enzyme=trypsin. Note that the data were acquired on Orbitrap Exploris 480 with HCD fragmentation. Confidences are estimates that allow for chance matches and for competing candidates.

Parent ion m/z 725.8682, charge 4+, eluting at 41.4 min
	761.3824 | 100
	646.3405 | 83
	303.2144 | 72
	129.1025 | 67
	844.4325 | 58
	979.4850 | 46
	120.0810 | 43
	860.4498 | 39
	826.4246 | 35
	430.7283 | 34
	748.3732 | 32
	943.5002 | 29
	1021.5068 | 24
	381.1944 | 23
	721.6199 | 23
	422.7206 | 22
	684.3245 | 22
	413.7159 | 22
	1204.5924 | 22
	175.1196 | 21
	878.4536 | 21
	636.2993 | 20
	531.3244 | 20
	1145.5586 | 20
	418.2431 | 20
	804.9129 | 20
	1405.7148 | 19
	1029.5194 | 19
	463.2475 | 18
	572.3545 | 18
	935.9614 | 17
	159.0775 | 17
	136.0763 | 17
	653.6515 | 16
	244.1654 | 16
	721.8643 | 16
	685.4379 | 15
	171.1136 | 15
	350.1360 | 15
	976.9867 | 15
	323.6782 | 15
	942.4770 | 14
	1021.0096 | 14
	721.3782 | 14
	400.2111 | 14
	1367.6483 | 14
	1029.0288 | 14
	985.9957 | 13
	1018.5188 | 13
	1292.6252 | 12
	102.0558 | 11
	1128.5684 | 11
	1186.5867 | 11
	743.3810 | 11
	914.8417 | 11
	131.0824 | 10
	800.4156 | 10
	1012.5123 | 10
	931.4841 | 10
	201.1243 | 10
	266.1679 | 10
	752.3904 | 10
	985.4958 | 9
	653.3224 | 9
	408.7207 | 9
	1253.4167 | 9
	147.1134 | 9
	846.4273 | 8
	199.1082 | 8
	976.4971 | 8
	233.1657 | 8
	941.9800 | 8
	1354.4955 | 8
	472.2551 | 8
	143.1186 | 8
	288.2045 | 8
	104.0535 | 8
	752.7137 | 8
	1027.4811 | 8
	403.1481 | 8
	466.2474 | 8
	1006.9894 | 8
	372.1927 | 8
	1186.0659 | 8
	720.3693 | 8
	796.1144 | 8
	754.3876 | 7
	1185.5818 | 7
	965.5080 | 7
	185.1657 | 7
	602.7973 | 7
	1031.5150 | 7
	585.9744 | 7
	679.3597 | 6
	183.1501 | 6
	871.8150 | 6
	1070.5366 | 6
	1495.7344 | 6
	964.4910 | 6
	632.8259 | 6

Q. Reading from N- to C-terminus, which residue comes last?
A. Arginine (R)

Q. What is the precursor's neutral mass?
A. 2899.444 Da = 4 × (m/z − 1.00728).

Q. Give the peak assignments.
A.
- E immonium, 102.06
- F immonium, 120.08
- int SA-CO, 131.08
- Y immonium, 136.08
- int AV-CO, 143.12
- int SA, 159.08
- int AV, 171.11
- y1, 175.12
- int PT, 199.11
- int TV, 201.12
- a2, 233.17
- y4++, 266.17
- y2, 303.21
- y5++, 323.68
- int SDF, 350.14
- b6++, 372.19
- y6++, 381.19
- b7-H2O++, 413.72
- y3, 418.24
- b7++, 422.72
- y7++, 430.73
- b8-H2O++, 463.25
- y8++, 466.25
- b8++, 472.26
- y4, 531.32
- y15+++, 585.97
- y11++, 602.80
- b5, 646.34
- y17+++, 653.32
- y17+++ 13C, 653.65
- y12++, 684.32
- parent-NH3++++, 721.62
- parent-NH3++++ 13C, 721.86
- b6, 743.38
- y13++, 748.37
- y20+++, 752.39
- y6, 761.38
- y14++, 804.91
- b7-H2O, 826.42
- b7, 844.43
- y7, 860.45
- y15++, 878.45
- y8, 931.48
- y16++, 935.96
- b16++, 941.98
- b16++ 13C, 942.48
- b8, 943.50
- b17-H2O++, 976.50
- b17-NH3++, 976.99
- y17++, 979.49
- b17++, 985.50
- b17++ 13C, 986.00
- b9-H2O, 1012.51
- y9, 1018.52
- b18++, 1021.01
- b18++ 13C, 1021.51
- y18++, 1029.03
- b19++, 1070.54
- b10, 1145.56
- b21++, 1185.58
- y11-H2O, 1186.59
- y11, 1204.59
- b11, 1292.63
- y12, 1367.65
- b12, 1405.71
- y13, 1495.73

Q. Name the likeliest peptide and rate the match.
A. FLRNDPTVSDFIKYGESAVDDIDKR (prob. 0.99)

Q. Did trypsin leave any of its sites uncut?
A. Yes; the enzyme missed 3, after R3, K13 and K24.

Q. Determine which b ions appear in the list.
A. b5, b6, b7, b8, b10, b11, b12, b16, b17, b18, b19 and b21.